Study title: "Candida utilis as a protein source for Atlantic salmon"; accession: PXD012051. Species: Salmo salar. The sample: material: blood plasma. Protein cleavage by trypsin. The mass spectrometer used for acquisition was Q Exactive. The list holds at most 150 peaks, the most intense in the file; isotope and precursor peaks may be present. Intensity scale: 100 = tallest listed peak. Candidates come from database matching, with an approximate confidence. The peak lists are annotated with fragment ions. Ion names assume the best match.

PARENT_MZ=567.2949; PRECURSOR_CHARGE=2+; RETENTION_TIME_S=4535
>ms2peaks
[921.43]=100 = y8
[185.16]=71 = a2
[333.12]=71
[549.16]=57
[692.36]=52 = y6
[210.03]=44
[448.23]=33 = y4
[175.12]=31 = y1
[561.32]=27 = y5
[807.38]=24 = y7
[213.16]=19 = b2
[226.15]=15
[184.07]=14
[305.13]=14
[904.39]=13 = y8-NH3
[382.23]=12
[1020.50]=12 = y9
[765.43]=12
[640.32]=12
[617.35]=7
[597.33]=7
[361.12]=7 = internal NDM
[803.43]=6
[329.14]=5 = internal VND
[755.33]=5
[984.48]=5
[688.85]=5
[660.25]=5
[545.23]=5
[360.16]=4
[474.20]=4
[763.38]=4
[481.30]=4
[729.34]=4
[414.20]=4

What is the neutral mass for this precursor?
Applying (m/z − 1.00728) × 2 yields 1132.575 Da.

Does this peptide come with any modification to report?
No, none.

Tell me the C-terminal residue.
R (arginine).

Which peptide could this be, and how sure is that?
1) LVNDMLAMAR, 99%

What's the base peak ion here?
The peak at m/z 921.43 belongs to y8, i.e. the last 8 residues (NDMLAMAR), charge 1+.

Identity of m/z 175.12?
What appears at m/z 175.12 is y1, namely the last residue (R), charge 1+.

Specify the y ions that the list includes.
y1, y4, y5, y6, y7, y8 and y9.

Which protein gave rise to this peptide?
Apolipoprotein B-100 (LOC123723740, A0A1S3M8S7), residues 411 to 420; number of other genes with the same peptide: 1.